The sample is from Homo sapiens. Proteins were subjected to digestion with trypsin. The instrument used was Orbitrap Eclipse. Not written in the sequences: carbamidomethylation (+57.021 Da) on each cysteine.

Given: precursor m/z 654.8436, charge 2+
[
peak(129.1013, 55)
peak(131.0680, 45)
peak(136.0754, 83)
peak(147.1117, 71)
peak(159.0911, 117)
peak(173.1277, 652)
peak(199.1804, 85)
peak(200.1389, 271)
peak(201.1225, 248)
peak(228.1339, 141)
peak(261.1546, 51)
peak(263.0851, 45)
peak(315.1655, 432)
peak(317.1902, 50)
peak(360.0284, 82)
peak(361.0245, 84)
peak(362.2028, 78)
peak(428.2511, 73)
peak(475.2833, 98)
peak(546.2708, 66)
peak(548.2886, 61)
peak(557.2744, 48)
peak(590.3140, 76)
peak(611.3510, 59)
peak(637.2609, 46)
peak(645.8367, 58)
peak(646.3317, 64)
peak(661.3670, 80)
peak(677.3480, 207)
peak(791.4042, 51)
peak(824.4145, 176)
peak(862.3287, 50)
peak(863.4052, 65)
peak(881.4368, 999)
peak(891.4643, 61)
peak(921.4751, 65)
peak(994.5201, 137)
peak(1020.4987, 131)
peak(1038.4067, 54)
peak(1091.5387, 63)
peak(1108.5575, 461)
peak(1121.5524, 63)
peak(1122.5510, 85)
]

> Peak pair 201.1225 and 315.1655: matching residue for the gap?
The spacing comes out at 114.0430. That corresponds to asparagine (N), residue mass 114.0429.

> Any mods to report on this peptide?
No modifications to list.

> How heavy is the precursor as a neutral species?
From (m/z − 1.00728) × 2 we get 1307.673 Da.

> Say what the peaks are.
147.1117 y1+ +K | 261.1546 y2+ +N | 362.2028 y3+ +T | 475.2833 y4+ +L | 590.3140 y5+ +D | 677.3480 y6+ +S | 824.4145 y7+ +F | 881.4368 y8+ +G | 994.5201 y9+ +L | 1108.5575 y10+ +N | 201.1225 b2+ +SI | 315.1655 b3+ +N | 428.2511 b4+ +L | 129.1013 y1-H2O+ | 1091.5387 y10-NH3+ | 546.2708 y10-NH3++ | 173.1277 a2+ | 645.8367 prec-H2O++ | 646.3317 prec-NH3++ | 200.1389 IN-CO internal | 228.1339 IN internal

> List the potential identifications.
{"SINLGFSDLTNK": "near certain"}